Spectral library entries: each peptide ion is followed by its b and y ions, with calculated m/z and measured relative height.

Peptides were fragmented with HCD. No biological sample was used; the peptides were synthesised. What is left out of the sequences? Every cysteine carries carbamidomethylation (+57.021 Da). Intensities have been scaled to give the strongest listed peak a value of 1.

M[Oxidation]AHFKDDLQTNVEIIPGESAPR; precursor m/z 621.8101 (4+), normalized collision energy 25
[175.12,0.010] [y1]
[272.17,0.022] [y2]
[343.21,0.013] [y3]
[357.18,1.000] [y7++]
[413.72,0.043] [y8++]
[430.24,0.054] [y4]
[439.87,0.005] [b11+++]
[515.90,0.024] [b13+++]
[559.28,0.044] [y5]
[591.29,0.009] [b15+++]
[616.30,0.164] [y6]
[659.30,0.044] [b11++]
[708.83,0.111] [b12++]
[713.36,0.773] [y7]
[738.36,0.007] [b20+++]
[773.35,0.529] [b13++]
[826.44,0.025] [y8]
[829.90,0.463] [b14++]
[886.44,0.098] [b15++]
[1102.50,0.016] [b9]

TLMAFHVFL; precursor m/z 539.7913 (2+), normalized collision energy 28
[132.10,0.099] [y1]
[215.14,0.917] [b2]
[279.17,0.108] [y2]
[346.18,0.076] [b3]
[351.18,0.047] [b6++]
[400.71,0.029] [b7++]
[417.22,0.018] [b4]
[432.73,0.068] [y7++]
[489.27,0.019] [y8++]
[515.30,0.145] [y4]
[662.37,0.126] [y5]
[701.34,0.070] [b6]
[800.41,0.093] [b7]
[864.44,1.000] [y7]
[947.48,0.056] [b8]
[977.53,0.047] [y8]

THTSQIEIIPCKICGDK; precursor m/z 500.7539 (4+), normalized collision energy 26
[147.11,0.036] [y1]
[239.11,0.044] [b2]
[262.14,0.005] [y2]
[278.13,0.022] [b5++]
[319.16,0.007] [y3]
[326.49,0.056] [y8+++]
[334.67,0.020] [b6++]
[340.16,0.023] [b3]
[364.18,0.016] [y9+++]
[399.19,0.044] [b7++]
[427.19,0.008] [b4]
[440.70,0.024] [y7++]
[455.74,0.034] [b8++]
[479.19,0.018] [y4]
[482.59,0.008] [y12+++]
[489.23,1.000] [y8++]
[545.77,0.137] [y9++]
[555.25,0.267] [b5]
[592.28,0.027] [y5]
[602.31,0.099] [y10++]
[666.84,0.129] [y11++]
[668.34,0.120] [b6]
[720.37,0.044] [y6]
[723.38,0.044] [y12++]
[797.38,0.148] [b7]
[880.40,0.034] [y7]
[910.46,0.097] [b8]
[977.45,0.189] [y8]

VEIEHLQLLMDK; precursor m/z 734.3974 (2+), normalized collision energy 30
[147.11,0.626] [y1]
[229.12,1.000] [b2]
[262.14,0.701] [y2]
[393.18,0.569] [y3]
[499.28,0.497] [y8++]
[506.26,0.485] [y4]
[619.35,0.177] [y5]
[620.34,0.783] [y10++]
[684.86,0.392] [y11++]
[721.39,0.350] [b6]
[747.41,0.183] [y6]
[849.45,0.146] [b7]
[860.49,0.579] [y7]
[962.53,0.569] [b8]
[997.55,0.590] [y8]
[1075.61,0.468] [b9]
[1126.59,0.535] [y9]
[1239.68,0.199] [y10]

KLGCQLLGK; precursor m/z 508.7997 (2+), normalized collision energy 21
[147.11,0.227] [y1]
[204.13,0.884] [y2]
[242.19,0.328] [b2]
[299.21,0.047] [b3]
[317.22,0.213] [y3]
[350.69,0.040] [b6++]
[430.30,0.059] [y4]
[435.75,0.020] [b8++]
[444.75,0.106] [y8++]
[459.24,0.033] [b4]
[558.36,0.057] [y5]
[587.30,0.034] [b5]
[700.38,0.170] [b6]
[718.39,0.054] [y6]
[775.41,0.875] [y7]
[813.47,0.471] [b7]
[870.49,0.203] [b8]
[888.50,1.000] [y8]